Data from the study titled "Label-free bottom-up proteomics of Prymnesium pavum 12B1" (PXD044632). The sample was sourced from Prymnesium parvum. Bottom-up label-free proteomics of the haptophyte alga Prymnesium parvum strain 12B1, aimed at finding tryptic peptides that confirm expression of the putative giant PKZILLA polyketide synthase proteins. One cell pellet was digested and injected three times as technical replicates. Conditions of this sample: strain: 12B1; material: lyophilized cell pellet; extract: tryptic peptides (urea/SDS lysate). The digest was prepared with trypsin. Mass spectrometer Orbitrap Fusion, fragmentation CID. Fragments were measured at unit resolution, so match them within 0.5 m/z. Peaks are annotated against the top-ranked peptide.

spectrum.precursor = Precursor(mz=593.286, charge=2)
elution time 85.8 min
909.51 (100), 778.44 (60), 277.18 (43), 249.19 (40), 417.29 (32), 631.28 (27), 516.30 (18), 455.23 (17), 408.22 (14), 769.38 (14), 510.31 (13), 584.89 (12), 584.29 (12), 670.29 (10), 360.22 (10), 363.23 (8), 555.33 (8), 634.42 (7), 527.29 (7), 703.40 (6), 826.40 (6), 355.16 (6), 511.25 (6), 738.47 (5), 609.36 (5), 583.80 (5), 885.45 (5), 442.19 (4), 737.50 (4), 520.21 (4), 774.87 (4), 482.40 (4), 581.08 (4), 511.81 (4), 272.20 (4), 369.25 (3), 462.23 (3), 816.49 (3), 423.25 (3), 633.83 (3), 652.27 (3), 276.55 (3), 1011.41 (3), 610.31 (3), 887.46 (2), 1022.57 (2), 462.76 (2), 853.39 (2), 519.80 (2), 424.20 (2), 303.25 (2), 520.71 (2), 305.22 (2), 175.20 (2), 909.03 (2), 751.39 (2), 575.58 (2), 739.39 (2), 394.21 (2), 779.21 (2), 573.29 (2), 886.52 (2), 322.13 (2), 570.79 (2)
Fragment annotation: y8 909.51 | y7 778.44 | b2 277.18 | a2 249.19 | y4 417.29 | y6 631.28 | y5 516.30 | y8²⁺ 455.23 | b3 408.22 | b6 769.38 | parent-H2O²⁺ 584.29 | b5 670.29 | y3 360.22 | b4 555.33 | a4 527.29 | b7 826.40 | y9²⁺ 511.81 | b5-H2O 652.27 | b9 1011.41 | y9 1022.57 | y2 303.25 | y1 175.20 | b6-H2O 751.39
Hits:
1. YLMFDVGGQR, probability 99%
Chemical formula: C53H80N14O15S | Calculated mass: 1184.5648 Da | Cleavages seen: 9 of 9 | From protein: Uncharacterized protein (AB1Y20_019981, A0AB34JTT7) | Protein positions: 196-205 | Species: Prymnesium parvum | Residues whose order the peaks leave open: none